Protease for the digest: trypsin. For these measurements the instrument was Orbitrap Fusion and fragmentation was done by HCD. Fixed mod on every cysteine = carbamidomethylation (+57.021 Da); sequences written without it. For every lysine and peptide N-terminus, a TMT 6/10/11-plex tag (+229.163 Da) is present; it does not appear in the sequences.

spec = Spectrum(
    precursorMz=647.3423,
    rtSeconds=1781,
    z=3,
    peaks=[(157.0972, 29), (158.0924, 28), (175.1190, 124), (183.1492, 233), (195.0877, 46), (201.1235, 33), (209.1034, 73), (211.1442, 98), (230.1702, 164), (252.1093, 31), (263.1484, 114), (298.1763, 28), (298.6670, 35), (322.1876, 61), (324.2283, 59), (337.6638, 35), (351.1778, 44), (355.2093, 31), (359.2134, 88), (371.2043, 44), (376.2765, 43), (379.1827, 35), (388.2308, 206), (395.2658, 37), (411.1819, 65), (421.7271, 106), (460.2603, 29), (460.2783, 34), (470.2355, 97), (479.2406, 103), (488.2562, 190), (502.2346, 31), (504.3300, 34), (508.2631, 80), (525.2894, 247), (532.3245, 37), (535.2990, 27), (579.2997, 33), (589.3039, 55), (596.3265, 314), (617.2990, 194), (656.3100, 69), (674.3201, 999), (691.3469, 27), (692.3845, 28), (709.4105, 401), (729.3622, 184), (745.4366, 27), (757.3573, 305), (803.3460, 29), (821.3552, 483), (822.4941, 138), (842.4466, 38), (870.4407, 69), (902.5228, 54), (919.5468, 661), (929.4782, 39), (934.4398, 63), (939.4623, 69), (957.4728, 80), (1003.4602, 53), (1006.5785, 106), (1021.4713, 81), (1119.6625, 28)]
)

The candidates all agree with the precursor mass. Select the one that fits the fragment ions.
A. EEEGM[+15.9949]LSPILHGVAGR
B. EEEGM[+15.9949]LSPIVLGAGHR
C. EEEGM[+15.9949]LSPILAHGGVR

Choice C, EEEGM[+15.9949]LSPILAHGGVR. Tally of matched b and y ions: 17 for A, 15 for B and 20 for C.

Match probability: 99%
Fragment ions: y1 at 175.1190, y4 at 388.2308, y5 at 525.2894, y5(2+) at 263.1484, y6 at 596.3265, y6(2+) at 298.6670, y7 at 709.4105, y7(2+) at 355.2093, y8 at 822.4941, y9 at 919.5468, y9(2+) at 460.2783, y10 at 1006.5785, y11 at 1119.6625, b1 at 359.2134, b2 at 488.2562, b3 at 617.2990, b4 at 674.3201, b5 at 821.3552, b6 at 934.4398, b7 at 1021.4713, y1-17 at 158.0924, y4-17 at 371.2043, y5-17 at 508.2631, y6-17 at 579.2997, y7-17 at 692.3845, y9-17 at 902.5228, b4-18 at 656.3100, b5-64 at 757.3573, b5-18 at 803.3460, b6-64 at 870.4407, b7-64 at 957.4728, b7-18 at 1003.4602, a2 at 460.2603, a3 at 589.3039, int(GV) at 157.0972, int(PI-28) at 183.1492, int(HG) at 195.0877, int(LS) at 201.1235, int(AH) at 209.1034, int(PI) at 211.1442, int(HGG) at 252.1093, int(LSP) at 298.1763, int(LAH) at 322.1876, int(PIL) at 324.2283, int(HGGV) at 351.1778, int(PILA) at 395.2658, int(PILAH) at 532.3245, tag ion at 230.1702